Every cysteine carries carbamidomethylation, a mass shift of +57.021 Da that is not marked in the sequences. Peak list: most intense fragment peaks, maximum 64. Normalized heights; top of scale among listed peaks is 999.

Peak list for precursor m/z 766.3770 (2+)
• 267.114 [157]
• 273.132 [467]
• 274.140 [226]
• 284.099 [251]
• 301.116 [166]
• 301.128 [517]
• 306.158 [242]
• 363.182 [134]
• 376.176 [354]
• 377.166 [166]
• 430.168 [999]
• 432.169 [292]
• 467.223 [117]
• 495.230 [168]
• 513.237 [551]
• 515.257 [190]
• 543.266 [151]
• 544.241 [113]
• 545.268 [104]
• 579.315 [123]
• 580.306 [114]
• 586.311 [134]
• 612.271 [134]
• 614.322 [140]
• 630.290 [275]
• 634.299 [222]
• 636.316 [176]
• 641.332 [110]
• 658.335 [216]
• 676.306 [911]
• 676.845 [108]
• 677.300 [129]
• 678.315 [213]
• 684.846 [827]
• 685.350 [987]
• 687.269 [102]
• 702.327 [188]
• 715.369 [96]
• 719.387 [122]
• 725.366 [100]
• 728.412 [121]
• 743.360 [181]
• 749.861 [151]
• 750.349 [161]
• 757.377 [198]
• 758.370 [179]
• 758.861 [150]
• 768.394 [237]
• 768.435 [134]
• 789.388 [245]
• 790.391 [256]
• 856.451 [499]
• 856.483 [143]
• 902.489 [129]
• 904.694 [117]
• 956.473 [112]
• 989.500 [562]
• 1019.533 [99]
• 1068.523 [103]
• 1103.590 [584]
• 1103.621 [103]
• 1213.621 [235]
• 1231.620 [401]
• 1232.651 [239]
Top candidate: YHEISIIYHNDK [99%]
Modified residues: none
Molecular formula: C70H102N18O21
Theoretical neutral mass: 1530.7467 Da
Bonds covered: 9 of 11
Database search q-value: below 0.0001
Measured neutral mass: 1530.739 Da
Residues whose order the peaks leave open: N10-K12
Explained peaks:
ion	m/z
a2	273.13
b2	301.13
b6-18^2	363.18
y3	376.18
b3	430.17
int HEIS	467.22
y4-18	495.23
y4	513.24
a4	515.26
b4	543.27
b5-18	612.27
b5	630.29
y5	676.31
y11^2	684.85
y11^2 13C	685.35
a6	715.37
b6-18	725.37
b6	743.36
precursor-18^2	757.38
y6	789.39
b7	856.45
y7	902.49
y8	989.50
b8	1019.53
y10-18	1213.62
y10	1231.62

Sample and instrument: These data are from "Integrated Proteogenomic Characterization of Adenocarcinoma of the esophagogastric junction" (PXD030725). The sample was obtained from Homo sapiens. Sample conditions: material: esophagogastric junction tissue. Digestion of the proteins employed trypsin. Recorded on autoflex.